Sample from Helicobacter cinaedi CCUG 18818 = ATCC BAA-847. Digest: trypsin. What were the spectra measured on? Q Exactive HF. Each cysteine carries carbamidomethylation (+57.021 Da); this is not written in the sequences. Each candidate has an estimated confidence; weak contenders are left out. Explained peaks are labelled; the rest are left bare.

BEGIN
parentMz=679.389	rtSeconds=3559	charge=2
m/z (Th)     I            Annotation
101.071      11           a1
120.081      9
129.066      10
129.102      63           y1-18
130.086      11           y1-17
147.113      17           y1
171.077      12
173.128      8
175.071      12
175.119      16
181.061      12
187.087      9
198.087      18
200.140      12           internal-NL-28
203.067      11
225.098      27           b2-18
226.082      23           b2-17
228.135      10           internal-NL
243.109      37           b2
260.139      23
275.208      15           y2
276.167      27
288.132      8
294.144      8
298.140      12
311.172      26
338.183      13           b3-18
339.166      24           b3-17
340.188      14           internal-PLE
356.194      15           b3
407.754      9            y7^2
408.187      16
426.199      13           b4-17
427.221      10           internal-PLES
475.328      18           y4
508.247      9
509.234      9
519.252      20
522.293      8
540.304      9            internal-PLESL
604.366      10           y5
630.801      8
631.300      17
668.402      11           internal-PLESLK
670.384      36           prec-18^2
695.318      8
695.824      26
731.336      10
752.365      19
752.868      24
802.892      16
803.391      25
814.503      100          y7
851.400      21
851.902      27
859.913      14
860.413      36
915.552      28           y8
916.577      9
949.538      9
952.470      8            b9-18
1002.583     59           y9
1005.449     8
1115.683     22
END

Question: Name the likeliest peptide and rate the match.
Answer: QNLSTPLESLKK (99%)